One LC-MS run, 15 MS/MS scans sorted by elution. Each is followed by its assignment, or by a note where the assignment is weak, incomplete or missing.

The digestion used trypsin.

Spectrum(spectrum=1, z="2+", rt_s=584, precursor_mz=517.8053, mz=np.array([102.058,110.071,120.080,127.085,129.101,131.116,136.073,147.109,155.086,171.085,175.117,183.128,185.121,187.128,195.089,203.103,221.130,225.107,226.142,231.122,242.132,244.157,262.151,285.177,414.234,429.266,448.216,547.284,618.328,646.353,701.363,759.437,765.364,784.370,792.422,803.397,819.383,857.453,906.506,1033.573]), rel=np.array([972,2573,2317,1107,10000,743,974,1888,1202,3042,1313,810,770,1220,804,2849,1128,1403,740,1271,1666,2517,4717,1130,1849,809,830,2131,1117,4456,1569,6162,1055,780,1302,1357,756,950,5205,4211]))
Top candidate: KFIVVADSR
Confidence: near certain, 99%
Mods: none
Mass error: +3.9 ppm
Backbone bonds with an ion: 7 of 8
Order taken from the database: A6-D7
Identified fragments: 759.437: y7, 906.506: y8, 262.151: y2, 646.353: y6, 120.080: imm F, 547.284: y5, 175.117: y1, 448.216: y4

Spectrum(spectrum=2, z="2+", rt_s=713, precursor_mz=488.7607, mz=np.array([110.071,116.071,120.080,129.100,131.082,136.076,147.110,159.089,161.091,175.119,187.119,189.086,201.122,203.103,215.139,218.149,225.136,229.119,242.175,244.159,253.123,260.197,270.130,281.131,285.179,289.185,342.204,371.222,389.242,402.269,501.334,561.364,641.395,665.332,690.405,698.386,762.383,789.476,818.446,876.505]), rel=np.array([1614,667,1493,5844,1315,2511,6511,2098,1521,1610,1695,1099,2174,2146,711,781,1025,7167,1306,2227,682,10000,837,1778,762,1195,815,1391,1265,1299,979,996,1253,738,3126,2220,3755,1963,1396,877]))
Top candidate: GTEGMVLAAK
Confidence: near certain, 99%
Mods: none
Mass error: +1.0 ppm
Backbone bonds with an ion: 6 of 9
Order taken from the database: G1-T2, E3-M5
Identified fragments: 147.110: y1, 129.100: y1-H2O, 201.122: y2-NH3, 818.446: y8, 131.082: a2, 402.269: y4, 289.185: y3, 501.334: y5, 218.149: y2

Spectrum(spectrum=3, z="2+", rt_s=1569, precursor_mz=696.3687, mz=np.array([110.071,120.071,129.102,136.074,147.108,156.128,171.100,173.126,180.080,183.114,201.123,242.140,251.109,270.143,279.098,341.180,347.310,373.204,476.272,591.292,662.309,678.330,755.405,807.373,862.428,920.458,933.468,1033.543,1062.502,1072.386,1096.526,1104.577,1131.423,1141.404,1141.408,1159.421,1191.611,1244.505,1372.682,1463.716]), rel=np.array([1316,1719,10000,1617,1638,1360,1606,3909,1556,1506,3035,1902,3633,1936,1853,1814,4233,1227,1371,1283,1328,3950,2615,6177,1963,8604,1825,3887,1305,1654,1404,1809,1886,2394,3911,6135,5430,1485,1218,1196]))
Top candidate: VTSALLESDSIEK
Confidence: near certain, 99%
Mods: none
Mass error: +2.7 ppm
Backbone bonds with an ion: 7 of 12
Order taken from the database: V1-T2, S8-D9, S10-K13
Identified fragments: 129.102: y1-H2O, 920.458: y8, 807.373: y7, 1191.611: y11, 678.330: y6, 173.126: a2, 1033.543: y9, 201.123: b2, 270.143: b3-H2O, 341.180: b4-H2O, 1104.577: y10, 183.114: b2-H2O, 476.272: y4

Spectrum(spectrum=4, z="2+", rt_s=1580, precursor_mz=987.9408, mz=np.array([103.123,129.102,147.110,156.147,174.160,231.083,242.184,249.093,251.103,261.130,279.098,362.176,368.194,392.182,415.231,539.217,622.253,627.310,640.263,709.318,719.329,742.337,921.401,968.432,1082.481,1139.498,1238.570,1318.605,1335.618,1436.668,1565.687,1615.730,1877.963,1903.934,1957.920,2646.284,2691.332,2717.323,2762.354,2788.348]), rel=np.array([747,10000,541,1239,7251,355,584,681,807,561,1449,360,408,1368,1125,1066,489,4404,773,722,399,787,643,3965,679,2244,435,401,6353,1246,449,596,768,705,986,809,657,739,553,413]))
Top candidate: DYIM(ox)TPVGNPEDPDGPNK
Confidence: near certain, 99%
Mods: oxidation on M4
Mass error: -0.3 ppm
Backbone bonds with an ion: 11 of 17
Order taken from the database: D1-Y2, P10-E11, P13-D14, G15-K18
Identified fragments: 129.102: y1-H2O, 1335.618: y13, 627.310: y6, 968.432: y9, 1139.498: y11, 279.098: b2, 392.182: b3, 1436.668: y14, 415.231: y4, 539.217: b4, 251.103: a2, 742.337: y7, 640.263: b5, 1082.481: y10, 622.253: b5-H2O, 1565.687: y15-H2O, 1238.570: y12, 368.194: int. PVGN, 1318.605: y13-NH3, 362.176: int. IM(ox)T

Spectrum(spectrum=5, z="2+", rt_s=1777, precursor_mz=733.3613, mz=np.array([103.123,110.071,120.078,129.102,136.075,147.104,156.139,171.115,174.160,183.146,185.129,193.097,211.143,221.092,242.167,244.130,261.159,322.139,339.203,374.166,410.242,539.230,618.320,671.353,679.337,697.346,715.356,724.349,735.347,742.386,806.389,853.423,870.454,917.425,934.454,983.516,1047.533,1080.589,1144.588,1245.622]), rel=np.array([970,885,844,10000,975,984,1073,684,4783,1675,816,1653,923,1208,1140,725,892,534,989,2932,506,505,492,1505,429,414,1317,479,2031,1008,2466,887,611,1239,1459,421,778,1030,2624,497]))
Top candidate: GYTPLQAPVMM(ox)NK
Confidence: toss-up, 55%
Next best: GYTPLQAPVM(ox)MNK [toss-up, 45%]
Identified fragments (top candidate): 129.102: y1-H2O, 1144.588: y10, 806.389: y7, 735.347: y6, 193.097: a2, 671.353: y6-CH4SO, 934.454: y8, 917.425: y8-NH3, 221.092: b2, 1080.589: y10-CH4SO, 742.386: y7-CH4SO, 339.203: int. PLQ, 136.075: imm Y, 261.159: y2, 1047.533: y9, 244.130: y2-NH3, 870.454: y8-CH4SO, 322.139: b3, 410.242: int. PLQA, 539.230: y4, 1245.622: y11, 724.349: p-H2O 2+

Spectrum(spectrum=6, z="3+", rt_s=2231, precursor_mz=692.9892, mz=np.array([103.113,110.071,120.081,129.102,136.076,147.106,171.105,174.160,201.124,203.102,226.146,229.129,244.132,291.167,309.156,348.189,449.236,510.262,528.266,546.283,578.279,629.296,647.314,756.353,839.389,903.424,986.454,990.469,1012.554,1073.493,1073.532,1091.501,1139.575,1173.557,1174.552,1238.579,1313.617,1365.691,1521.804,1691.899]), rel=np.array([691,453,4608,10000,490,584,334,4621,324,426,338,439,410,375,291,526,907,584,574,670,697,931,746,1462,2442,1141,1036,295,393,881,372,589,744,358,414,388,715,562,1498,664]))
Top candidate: KPTGGEEGFSTFFNETGSGK
Confidence: very likely, 90%
Mods: none
Mass error: +1.0 ppm
Backbone bonds with an ion: 9 of 19
Order taken from the database: K1-G8, F13-N14, S18-K20
Identified fragments: 129.102: y1-H2O, 120.081: imm F, 839.389: y8, 756.353: b8, 903.424: b9, 986.454: y9, 449.236: y5, 1073.493: b11-H2O, 578.279: y6, 1091.501: b11, 348.189: y4, 1174.552: y11, 1238.579: b12, 291.167: y3, 990.469: b10

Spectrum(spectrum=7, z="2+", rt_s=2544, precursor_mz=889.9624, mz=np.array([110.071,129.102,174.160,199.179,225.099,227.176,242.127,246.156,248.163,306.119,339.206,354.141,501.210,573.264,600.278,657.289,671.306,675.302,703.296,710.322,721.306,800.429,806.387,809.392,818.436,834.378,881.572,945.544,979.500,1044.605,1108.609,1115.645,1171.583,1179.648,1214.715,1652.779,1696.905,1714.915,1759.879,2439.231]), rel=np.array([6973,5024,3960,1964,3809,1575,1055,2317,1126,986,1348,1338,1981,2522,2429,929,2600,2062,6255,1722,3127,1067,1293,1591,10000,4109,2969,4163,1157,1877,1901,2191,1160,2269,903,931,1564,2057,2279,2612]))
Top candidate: HSEFVAYPIQLM(ox)VTK
Confidence: near certain, 99%
Mods: oxidation on M12
Mass error: +1.7 ppm
Backbone bonds with an ion: 7 of 14
Order taken from the database: H1-S2, P8-V13, T14-K15
Identified fragments: 110.071: imm H, 129.102: y1-H2O, 945.544: y8, 834.378: b7, 225.099: b2, 600.278: b5, 1179.648: y10, 1115.645: y10-CH4SO, 501.210: b4, 1108.609: y9, 1044.605: y9-CH4SO, 339.206: int. PIQ, 354.141: b3, 806.387: a7, 248.163: y2, 1214.715: y11-CH4SO

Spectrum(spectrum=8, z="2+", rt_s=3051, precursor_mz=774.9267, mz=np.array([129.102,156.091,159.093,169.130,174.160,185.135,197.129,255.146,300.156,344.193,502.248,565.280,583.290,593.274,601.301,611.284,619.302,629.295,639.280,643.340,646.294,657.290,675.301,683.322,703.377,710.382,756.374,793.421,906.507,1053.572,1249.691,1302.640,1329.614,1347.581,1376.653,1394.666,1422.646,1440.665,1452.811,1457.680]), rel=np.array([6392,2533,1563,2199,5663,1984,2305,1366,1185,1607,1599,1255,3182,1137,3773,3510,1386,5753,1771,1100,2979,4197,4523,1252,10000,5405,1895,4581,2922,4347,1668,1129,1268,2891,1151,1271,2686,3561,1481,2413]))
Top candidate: IADPVFIGYAIQNK
Confidence: very likely, 90%
Mods: none
Mass error: +2.6 ppm
Backbone bonds with an ion: 4 of 13
Order taken from the database: I1-D3, P4-V5, G8-K14
Identified fragments: 129.102: y1-H2O, 793.421: y7, 1053.572: y9, 906.507: y8, 1249.691: y11, 300.156: b3, 643.340: b6

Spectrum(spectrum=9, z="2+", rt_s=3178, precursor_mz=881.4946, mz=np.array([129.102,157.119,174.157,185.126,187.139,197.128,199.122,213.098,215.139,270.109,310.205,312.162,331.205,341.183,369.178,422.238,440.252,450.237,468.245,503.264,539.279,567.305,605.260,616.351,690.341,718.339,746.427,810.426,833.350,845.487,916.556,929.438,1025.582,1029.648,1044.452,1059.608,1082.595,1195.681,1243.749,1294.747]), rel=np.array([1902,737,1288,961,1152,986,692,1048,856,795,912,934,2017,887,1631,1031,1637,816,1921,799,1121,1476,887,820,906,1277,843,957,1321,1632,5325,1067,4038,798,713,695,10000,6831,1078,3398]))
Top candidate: VGPDVVIGPNVVIGDGVR
Confidence: very likely, 90%
Mods: none
Mass error: -2.2 ppm
Backbone bonds with an ion: 8 of 17
Order taken from the database: V1-D4, P9-V12, G14-D15, G16-R18
Identified fragments: 1082.595: y11, 1195.681: y12, 1025.582: y10, 1294.747: y13, 331.205: y3, 468.245: b5, 129.102: a2, 440.252: a5, 369.178: b4, 567.305: b6, 341.183: a4, 746.427: y15-NH3 2+, 616.351: y6, 450.237: b5-H2O, 503.264: y5, 270.109: int. GPD

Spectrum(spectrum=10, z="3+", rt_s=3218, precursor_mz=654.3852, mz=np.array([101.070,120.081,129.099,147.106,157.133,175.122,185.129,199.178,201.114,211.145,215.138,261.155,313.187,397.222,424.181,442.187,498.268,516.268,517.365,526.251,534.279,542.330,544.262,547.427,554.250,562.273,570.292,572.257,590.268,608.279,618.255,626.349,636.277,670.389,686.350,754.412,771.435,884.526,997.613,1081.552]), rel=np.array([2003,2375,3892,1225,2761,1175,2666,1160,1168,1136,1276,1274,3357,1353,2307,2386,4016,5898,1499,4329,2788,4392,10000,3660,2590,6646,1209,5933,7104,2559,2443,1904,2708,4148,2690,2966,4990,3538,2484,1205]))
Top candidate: AIQIEAQPIILTGAPAINK
Confidence: near certain, 99%
Mods: none
Mass error: -1.0 ppm
Backbone bonds with an ion: 10 of 18
Order taken from the database: A1-I2, I4-A6, P8-I9, G13-A14, P15-I17, N18-K19
Identified fragments: 771.435: y8, 542.330: y5, 670.389: y7, 884.526: y9, 313.187: b3, 754.412: b7, 157.133: a2, 185.129: b2, 997.613: y10, 101.070: imm Q, 626.349: b6, 261.155: y2

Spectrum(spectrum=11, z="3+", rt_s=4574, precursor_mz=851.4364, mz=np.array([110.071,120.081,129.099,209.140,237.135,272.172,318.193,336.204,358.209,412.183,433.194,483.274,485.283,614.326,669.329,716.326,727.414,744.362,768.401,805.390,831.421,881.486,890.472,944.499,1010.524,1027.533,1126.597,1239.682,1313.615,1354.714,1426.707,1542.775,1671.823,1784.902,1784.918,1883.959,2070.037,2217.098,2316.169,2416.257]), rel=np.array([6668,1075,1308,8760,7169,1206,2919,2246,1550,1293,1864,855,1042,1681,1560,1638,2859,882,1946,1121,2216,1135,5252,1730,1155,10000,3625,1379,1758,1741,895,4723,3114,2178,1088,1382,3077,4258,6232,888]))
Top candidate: HVVFGEVLEGMDIVHYIENVPR
Confidence: near certain, 99%
Mods: none
Mass error: -0.8 ppm
Backbone bonds with an ion: 16 of 21
Order taken from the database: H1-V2, G5-E6, G10-M11, N19-V20, P21-R22
Identified fragments: 1027.533: y8, 209.140: a2, 237.135: b2, 110.071: imm H, 2316.169: y20, 890.472: y7, 1542.775: y13, 2217.098: y19, 1126.597: y9, 1671.823: y14, 2070.037: y18, 318.193: b3-H2O, 727.414: y6, 336.204: b3, 1784.902: y15, 768.401: b7, 1313.615: b12, 1354.714: y11, 614.326: y5, 669.329: b6, 1883.959: y16, 1239.682: y10, 272.172: y2, 1010.524: b9, 881.486: b8, 120.081: imm F, 485.283: y4, 1426.707: b13, 483.274: b4

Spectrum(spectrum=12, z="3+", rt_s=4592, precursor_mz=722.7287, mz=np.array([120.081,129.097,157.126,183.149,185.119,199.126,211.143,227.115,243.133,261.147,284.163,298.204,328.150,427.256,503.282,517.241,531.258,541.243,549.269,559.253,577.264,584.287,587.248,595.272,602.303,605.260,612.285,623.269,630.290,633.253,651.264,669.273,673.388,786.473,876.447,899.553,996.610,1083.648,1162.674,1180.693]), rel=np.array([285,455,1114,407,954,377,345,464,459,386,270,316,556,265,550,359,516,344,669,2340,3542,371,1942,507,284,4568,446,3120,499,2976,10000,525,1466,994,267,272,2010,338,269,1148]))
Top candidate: AILEMTPETPSPLIGILENK
Confidence: very likely, 90%
Mods: none
Mass error: -0.5 ppm
Backbone bonds with an ion: 8 of 19
Order taken from the database: A1-E4, M5-T9, G15-I16, L17-K20
Identified fragments: 996.610: y9, 673.388: y6, 1180.693: y11, 786.473: y7, 503.282: y4, 1083.648: y10, 899.553: y8, 1162.674: y11-H2O, 427.256: b4

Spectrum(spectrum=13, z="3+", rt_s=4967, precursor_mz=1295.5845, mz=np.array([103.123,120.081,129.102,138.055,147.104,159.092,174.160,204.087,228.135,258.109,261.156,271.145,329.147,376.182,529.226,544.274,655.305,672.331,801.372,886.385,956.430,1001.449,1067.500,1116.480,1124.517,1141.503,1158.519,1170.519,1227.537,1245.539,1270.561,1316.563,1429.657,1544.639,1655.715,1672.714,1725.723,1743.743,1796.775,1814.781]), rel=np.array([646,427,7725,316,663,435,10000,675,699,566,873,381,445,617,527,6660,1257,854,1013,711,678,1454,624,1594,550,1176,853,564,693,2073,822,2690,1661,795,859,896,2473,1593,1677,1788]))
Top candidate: QGWGDDEKELEQEQAAIADAAAELAEDAEEQPADNK
Confidence: very likely, 90%
Mods: none
Mass error: +4.4 ppm
Backbone bonds with an ion: 15 of 35
Order taken from the database: Q1-L10, E11-E13, I17-E23, A28-E29, P32-A33, N35-K36
Identified fragments: 129.102: y1-H2O, 544.274: y5, 1316.563: y12, 1725.723: b15-H2O, 1245.539: y11, 1814.781: b16, 1796.775: b16-H2O, 1429.657: y13, 1116.480: y10, 1743.743: b15, 1001.449: y9, 655.305: y6-NH3, 801.372: y7, 1672.714: b14, 261.156: y2, 672.331: y6, 1158.519: b10, 1544.639: b13, 376.182: y3, 258.109: int. EQ, 329.147: int. EQA, 159.092: imm W

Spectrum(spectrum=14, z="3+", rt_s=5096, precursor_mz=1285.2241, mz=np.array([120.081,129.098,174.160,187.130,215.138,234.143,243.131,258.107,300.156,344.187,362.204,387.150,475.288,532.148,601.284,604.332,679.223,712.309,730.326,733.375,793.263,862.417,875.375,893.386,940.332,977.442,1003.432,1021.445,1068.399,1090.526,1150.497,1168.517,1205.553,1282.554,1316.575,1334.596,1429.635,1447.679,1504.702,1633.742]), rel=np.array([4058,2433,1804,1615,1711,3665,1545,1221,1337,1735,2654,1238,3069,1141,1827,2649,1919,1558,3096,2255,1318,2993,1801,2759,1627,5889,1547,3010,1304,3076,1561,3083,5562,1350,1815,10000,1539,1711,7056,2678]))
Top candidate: TLEQEEYQFNFDGDEDFLEGIEDLDEEELQSK
Confidence: near certain, 99%
Mods: none
Mass error: -0.9 ppm
Backbone bonds with an ion: 21 of 31
Order taken from the database: T1-L2, E3-E5, D12-L18, S31-K32
Identified fragments: 1334.596: y11, 1504.702: y13, 977.442: y8, 1205.553: y10, 120.081: imm F, 234.143: y2, 730.326: b6, 1168.517: b9, 1090.526: y9, 475.288: y4, 1021.445: b8, 862.417: y7, 893.386: b7, 1633.742: y14, 362.204: y3, 604.332: y5, 733.375: y6, 601.284: b5, 1316.575: y11-H2O, 875.375: b7-H2O, 215.138: b2, 1447.679: y12, 1150.497: b9-H2O, 712.309: b6-H2O, 1003.432: b8-H2O, 1429.635: b11, 1282.554: b10, 300.156: int. LEG, 387.150: int. EQE, 258.107: int. EQ

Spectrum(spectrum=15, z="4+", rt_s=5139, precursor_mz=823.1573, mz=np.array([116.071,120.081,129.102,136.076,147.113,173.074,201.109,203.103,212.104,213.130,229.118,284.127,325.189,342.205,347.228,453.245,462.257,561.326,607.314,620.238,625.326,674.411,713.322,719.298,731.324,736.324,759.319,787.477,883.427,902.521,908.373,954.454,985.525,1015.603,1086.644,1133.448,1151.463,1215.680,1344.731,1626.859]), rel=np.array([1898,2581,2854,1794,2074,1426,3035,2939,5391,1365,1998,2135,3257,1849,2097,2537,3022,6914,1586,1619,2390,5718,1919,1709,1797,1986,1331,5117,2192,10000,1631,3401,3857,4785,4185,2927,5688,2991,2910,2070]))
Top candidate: YGSSAGNVGDEGGVAPNIQTAEEALDLIVDSIK
Confidence: very likely, 90%
Mods: none
Mass error: +0.1 ppm
Backbone bonds with an ion: 13 of 32
Order taken from the database: Y1-V8, G9-D10, E11-G13, V14-A21, D26-L27, S31-I32
Identified fragments: 902.521: y8, 561.326: y5, 674.411: y6, 1151.463: b13, 212.104: int. PN, 1015.603: y9, 1086.644: y10, 325.189: int. PNI, 462.257: y4, 1215.680: y11, 1133.448: b13-H2O, 1344.731: y12, 129.102: y1-H2O, 453.245: int. PNIQ, 347.228: y3, 147.113: y1, 1626.859: y15-H2O, 229.118: int. LD, 736.324: b8, 342.205: int. LDL, 136.076: imm Y, 719.298: b8-NH3, 908.373: b10, 620.238: b7-NH3